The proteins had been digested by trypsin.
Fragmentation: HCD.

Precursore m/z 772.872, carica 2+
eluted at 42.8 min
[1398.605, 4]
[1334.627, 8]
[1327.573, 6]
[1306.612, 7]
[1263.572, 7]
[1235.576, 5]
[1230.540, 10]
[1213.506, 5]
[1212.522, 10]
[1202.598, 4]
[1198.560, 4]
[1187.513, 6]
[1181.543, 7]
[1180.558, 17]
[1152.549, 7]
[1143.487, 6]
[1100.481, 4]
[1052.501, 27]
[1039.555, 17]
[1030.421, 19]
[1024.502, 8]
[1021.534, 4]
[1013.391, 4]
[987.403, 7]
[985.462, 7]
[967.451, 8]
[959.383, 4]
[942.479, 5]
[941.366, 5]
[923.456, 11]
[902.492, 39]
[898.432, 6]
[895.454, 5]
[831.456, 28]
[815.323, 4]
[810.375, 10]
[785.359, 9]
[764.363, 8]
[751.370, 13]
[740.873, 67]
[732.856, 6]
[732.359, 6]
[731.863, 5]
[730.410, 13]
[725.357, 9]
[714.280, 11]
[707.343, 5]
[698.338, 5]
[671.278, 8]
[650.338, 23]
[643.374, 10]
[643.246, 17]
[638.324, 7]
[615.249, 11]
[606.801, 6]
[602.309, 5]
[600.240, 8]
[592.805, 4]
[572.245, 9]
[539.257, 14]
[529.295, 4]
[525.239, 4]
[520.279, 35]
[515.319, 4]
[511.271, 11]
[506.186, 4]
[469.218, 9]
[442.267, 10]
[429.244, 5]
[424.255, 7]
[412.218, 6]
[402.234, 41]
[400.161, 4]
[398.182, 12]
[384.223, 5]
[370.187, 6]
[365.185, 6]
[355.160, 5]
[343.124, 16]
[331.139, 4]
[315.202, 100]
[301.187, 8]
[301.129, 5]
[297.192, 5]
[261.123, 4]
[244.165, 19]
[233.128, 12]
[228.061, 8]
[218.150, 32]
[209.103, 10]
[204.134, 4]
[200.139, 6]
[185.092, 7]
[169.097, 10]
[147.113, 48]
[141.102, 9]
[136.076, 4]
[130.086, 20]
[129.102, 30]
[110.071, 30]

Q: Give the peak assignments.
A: y3 (315.202), y1 (147.113), y4 (402.234), y10 (902.492), y11++ (520.279), y2 (218.150), imm(H) (110.071), y1-H2O (129.102), y9 (831.456), y13++ (650.338), y1-NH3 (130.086), b10 (1030.421), y11 (1039.555), b5 (643.246), b3 (343.124), y8 (730.410), int PY-CO (233.128), int PYH (398.182), b6 (714.280), a5 (615.249), y11-H2O++ (511.271), b12 (1230.540), int HA (209.103), b12-H2O (1212.522), int PA (169.097), y7 (643.374), int PYHA (469.218), int PA-CO (141.102), b2-H2O (228.061), p-NH3++ (764.363), int SP (185.092), y2-H2O (200.139), b13 (1327.573), y3-H2O (297.192), y4-H2O (384.223), b9-H2O (941.366), int YH (301.129), b7 (815.323), y12-H2O++ (592.805), y5 (515.319), y11-H2O (1021.534), imm(Y) (136.076), b9 (959.383), b4 (506.186), int PY (261.123)

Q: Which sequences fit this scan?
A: [Carbamyl]-SDPYHATSGALSPAK [99%]

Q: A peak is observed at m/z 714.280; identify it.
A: m/z: 714.280 | Ion: b6 | Description: the first 6 residues (SDPYHA), charge 1+

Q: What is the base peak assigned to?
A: For m/z 315.202, the assignment is y3: the last 3 residues (PAK), charge 1+.